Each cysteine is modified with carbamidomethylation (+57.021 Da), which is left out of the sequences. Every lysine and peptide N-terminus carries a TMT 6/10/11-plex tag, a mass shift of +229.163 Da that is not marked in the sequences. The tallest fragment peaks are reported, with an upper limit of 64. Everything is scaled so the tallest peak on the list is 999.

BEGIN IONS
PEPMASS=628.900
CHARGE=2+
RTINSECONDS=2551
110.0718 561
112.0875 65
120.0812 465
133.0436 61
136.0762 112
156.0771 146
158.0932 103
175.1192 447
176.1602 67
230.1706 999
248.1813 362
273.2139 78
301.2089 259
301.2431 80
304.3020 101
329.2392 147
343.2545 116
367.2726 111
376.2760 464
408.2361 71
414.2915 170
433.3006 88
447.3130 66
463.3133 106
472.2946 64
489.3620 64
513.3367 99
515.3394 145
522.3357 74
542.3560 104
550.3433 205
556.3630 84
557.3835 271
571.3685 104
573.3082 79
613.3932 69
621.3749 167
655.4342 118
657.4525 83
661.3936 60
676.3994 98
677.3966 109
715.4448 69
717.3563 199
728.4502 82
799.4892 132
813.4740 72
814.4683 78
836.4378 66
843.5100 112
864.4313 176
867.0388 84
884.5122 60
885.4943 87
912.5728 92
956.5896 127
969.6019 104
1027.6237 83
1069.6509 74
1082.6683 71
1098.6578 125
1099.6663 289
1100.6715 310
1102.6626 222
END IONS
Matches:
  ALQSVALGLR: 0.99
Modified residues: only the fixed ones
Formula: C53[13C]4H102N15[15N]O15
Intensity explained: 30%
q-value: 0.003
From protein: IQ motif containing GTPase activating protein 1 (Iqgap1, A0A8I6AJK7)
Protein positions: 446-455
Protein's organism: Rattus norvegicus
Precursor neutral mass: 1255.785 Da
Peaks accounted for:
175.1192  y1
715.4448  y7
843.5100  y8
956.5896  y9
301.2089  b1
414.2915  b2
542.3560  b3
728.4502  b5
799.4892  b6
912.5728  b7
969.6019  b8
1082.6683  b9
158.0932  y1-NH3
273.2139  a1
112.0875  R-NH3 immonium
230.1706  intact tag

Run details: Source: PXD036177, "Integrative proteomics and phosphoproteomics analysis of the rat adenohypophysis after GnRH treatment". The sample was taken from Rattus norvegicus. The sample: material: adenohypophysis; multiplexed conditions: negative control and GnRH (gonadorelin) treated. Digestion was done with trypsin. MS2 spectra: HCD, acquired on Q Exactive HF.